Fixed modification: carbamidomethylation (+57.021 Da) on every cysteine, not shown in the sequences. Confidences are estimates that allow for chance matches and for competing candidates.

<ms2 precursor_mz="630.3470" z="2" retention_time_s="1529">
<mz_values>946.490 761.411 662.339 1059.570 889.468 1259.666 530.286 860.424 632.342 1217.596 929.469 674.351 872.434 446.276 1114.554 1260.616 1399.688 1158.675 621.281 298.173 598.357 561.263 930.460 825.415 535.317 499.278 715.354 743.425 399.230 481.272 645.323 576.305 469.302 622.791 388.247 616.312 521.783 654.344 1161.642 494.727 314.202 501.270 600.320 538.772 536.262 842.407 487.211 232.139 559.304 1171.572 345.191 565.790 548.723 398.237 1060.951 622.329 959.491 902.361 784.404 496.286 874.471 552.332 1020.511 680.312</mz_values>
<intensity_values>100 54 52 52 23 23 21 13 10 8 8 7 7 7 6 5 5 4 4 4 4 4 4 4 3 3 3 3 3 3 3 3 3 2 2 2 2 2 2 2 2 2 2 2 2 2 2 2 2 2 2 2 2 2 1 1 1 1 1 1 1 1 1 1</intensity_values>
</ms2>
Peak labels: 232.139 -> y2 +GR, 446.276 -> y4 +TI, 662.339 -> y6 +SE, 761.411 -> y7 +V, 889.468 -> y8 +Q, 946.490 -> y9 +G, 1059.570 -> y10 +I, 530.286 -> y10^2, 314.202 -> b3 +TVI, 499.278 -> b5 +GQ, 598.357 -> b6 +V, 645.323 -> y6-NH3, 872.434 -> y8-NH3, 929.469 -> y9-NH3, 521.783 -> y10-NH3^2, 481.272 -> b5-H2O, 398.237 -> internal VIGQ
Ranking:
1. TVIGQVSETIGR	very strong
Modifications: none; Calculated monoisotopic mass: 1258.6881 Da; Backbone bonds with an ion: 7 of 11; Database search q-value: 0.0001; From protein: H/ACA ribonucleoprotein complex non-core subunit NAF1 (PDIGIT_LOCUS7666, A0A9W4UES5); Protein positions: 325-336; Order taken from the database: T1-V2, S7-E8, T9-I10, G11-R12

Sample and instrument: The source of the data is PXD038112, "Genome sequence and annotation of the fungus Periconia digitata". The sample analysed here came from Periconia digitata. The sample: strain: Y3 (CNCM I-4278); material: mycelium. The proteins were cleaved with trypsin. These spectra were measured on timsTOF Pro.